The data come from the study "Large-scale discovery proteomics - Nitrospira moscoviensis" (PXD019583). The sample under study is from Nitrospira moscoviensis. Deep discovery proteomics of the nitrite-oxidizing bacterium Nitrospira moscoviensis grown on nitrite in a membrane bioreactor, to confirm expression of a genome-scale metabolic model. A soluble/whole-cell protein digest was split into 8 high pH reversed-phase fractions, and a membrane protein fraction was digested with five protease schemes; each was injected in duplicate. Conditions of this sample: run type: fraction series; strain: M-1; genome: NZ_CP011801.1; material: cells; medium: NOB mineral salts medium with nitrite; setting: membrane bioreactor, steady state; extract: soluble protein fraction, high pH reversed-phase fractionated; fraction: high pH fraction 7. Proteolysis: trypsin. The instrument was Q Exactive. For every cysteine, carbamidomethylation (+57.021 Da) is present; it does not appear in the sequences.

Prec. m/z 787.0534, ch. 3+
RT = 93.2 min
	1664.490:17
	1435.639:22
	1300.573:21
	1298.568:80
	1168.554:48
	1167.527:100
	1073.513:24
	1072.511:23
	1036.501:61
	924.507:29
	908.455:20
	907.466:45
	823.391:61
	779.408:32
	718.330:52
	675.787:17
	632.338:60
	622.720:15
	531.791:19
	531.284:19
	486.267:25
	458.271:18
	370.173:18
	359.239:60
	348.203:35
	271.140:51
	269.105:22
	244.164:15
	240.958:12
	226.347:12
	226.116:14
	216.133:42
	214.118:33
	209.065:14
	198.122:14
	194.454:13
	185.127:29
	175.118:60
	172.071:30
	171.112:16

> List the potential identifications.
SKGNVIDPLHMMEQFGTDALR
Confidence in the match: firm
Lower-ranked matches: n/a

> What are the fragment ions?
172.07	GN internal
175.12	y1+
185.13	AL internal
198.12	b2-H2O+
214.12	NV internal
216.13	b2+
269.11	HM internal
271.14	GNV internal
348.20	PLH internal
359.24	y3+
370.17	b4-NH3+
458.27	a5+
486.27	b5+
531.28	b10++
531.79	b10++ M+1
632.34	y6+
718.33	y12++
779.41	y7+
823.39	y14++
907.47	y8+
924.51	b9+
1036.50	y9+
1072.51	y19++
1167.53	y10+
1298.57	y11+
1435.64	y12+